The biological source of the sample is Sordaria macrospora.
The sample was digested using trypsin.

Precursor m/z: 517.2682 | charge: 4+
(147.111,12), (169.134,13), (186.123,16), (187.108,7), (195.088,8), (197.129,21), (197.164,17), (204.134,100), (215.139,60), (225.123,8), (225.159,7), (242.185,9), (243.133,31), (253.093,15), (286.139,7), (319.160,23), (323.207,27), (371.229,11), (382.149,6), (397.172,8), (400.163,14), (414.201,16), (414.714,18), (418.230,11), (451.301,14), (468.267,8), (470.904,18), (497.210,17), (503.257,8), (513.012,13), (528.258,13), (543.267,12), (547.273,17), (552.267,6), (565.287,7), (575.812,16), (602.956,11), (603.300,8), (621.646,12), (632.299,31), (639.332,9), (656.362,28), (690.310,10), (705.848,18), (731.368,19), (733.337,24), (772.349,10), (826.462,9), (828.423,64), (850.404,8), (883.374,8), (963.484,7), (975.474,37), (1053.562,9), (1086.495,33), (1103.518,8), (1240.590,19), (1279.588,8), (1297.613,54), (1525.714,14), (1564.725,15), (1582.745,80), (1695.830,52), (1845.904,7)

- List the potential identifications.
  KLEIGDLGHQGGKGEEVDGK (99%)

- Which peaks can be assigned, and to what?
  147.111 is y1, 186.123 is y2-H2O, 187.108 is y2-NH3, 195.088 is internal GH, 204.134 is y2, 215.139 is internal LE-CO, 225.123 is internal LE-H2O, 225.159 is b2-NH3, 242.185 is b2, 243.133 is internal LE, 286.139 is internal IGD, 319.160 is y3, 371.229 is b3, 414.201 is y12(3+), 418.230 is y4, 470.904 is y14(3+), 513.012 is prec-NH3(4+), 528.258 is y16(3+), 543.267 is y11-H2O(2+), 547.273 is y5, 552.267 is y11(2+), 621.646 is b18(3+), 639.332 is b6-NH3, 656.362 is b6, 705.848 is y14(2+), 733.337 is y7, 826.462 is b8, 975.474 is y10, 1086.495 is y11-NH3, 1240.590 is y12, 1279.588 is y13-H2O, 1297.613 is y13, 1525.714 is y15, 1564.725 is y16-H2O, 1582.745 is y16, 1695.830 is y17, 1845.904 is b18-NH3
Likely interfering peptide: HDFPPKPVEEAQR, charge 3, m/z 517.26; its peaks: 253.093 is b2, 400.163 is b3, 503.257 is y4, 632.299 is y5, 731.368 is y6, 828.423 is y7, 1053.562 is y9